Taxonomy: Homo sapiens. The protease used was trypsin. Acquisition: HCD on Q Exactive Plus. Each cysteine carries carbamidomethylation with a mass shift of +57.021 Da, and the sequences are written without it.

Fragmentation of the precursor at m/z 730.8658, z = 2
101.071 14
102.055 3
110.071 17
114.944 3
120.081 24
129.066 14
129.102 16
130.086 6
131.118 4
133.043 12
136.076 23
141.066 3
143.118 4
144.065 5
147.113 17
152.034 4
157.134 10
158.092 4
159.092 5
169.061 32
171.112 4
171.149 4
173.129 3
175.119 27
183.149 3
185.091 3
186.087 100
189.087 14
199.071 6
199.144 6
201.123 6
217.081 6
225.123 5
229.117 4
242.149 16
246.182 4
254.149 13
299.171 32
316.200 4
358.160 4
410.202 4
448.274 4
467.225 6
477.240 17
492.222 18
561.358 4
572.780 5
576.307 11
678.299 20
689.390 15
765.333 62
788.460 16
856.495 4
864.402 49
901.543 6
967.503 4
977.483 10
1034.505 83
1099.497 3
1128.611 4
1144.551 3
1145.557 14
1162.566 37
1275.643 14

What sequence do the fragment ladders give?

Precursor neutral mass is 1459.717 Da (m/z 730.8658, charge state 2+).

y ladder, read from the C-terminal end, beginning with water plus a proton (19.018):
y1 175.119: +156.101 = R
y? 492.222: +317.103 = maybe M + W; order not shown
y? 678.299: +186.077 = W
y? 765.333: +87.034 = S
y? 864.402: +99.069 = V
y? 977.483: +113.081 = L/I
y? 1034.505: +57.022 = G
y? 1162.566: +128.061 = Q
y? 1275.643: +113.077 = L/I
From the end of the y ladder to the whole peptide (MH+): 185.08 = maybe A + N, or G + Q; order not shown

b series, read from the N-terminus, starting from a proton (1.007):
b2 186.087: +185.080 = maybe A + N, or G + Q; order not shown
b3 299.171: +113.084 = L/I

What the steps support is [185.080]LQGLVSW[317.103]R; they leave the rest open. Read L as L or I.

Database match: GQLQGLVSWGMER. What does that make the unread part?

Gap 185.080 -> GQ (185.080)
Gap 317.103 -> GME (317.105)
Whole peptide: calculated 1459.724 Da, measured 1459.717.

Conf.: 0.99
Fragment annotation:
- 175.119: y1
- 492.222: y4
- 678.299: y5
- 765.333: y6
- 864.402: y7
- 977.483: y8
- 1034.505: y9
- 1162.566: y10
- 1275.643: y11
- 186.087: b2
- 299.171: b3
- 1144.551: y10-H2O
- 572.780: y10-H2O 2+
- 169.061: b2-NH3
- 410.202: b4-NH3
- 467.225: b5-NH3
- 158.092: a2
- 143.118: int GL-CO
- 171.112: int GL
- 242.149: int QL
- 101.071: imm Q
- 102.055: imm E
- 159.092: imm W